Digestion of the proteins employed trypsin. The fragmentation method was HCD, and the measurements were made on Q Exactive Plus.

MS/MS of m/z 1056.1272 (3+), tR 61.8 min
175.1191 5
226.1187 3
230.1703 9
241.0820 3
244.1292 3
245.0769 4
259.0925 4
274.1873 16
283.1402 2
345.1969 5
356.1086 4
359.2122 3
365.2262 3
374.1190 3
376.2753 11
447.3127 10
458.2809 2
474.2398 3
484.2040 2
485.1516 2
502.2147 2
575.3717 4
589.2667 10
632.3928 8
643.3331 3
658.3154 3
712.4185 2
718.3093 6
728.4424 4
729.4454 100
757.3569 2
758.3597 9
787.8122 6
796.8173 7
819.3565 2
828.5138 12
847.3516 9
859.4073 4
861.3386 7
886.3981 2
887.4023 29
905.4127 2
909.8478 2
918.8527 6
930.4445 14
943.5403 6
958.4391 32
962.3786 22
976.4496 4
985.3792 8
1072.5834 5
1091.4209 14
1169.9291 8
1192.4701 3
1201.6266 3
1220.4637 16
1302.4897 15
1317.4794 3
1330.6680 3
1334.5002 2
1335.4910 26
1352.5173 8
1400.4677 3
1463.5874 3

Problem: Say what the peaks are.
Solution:
729.4454,y5+
828.5138,y6+
376.2753,y1+
447.3127,y2+
230.1703,whole tag
632.3928,y4+
1169.9291,b17++
796.8173,b11++
861.3386,b12++
787.8122,b11-H2O++
943.5403,y7+
918.8527,b13++
1072.5834,y8+
245.0769,b2+
356.1086,int EDE-H2O
575.3717,y3+
374.1190,int EDE
1463.5874,b10+
1201.6266,y9+
365.2262,y5++
1330.6680,y10+
283.1402,int PGQ
909.8478,b13-H2O++
712.4185,y5-NH3+

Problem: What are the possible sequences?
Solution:
  DEDEEDEEDK(+229.16)EEDEEEDVPGQAK(+229.16) (prob. 95%)

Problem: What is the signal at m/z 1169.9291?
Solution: Ion b17++ is the peak at m/z 1169.9291: the first 17 residues (DEDEEDEEDKEEDEEED), charge 2+.

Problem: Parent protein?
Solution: Calreticulin (CALR, P27797), residues 392 to 414.

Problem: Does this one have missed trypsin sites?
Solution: Yes: after K10 (1 in all).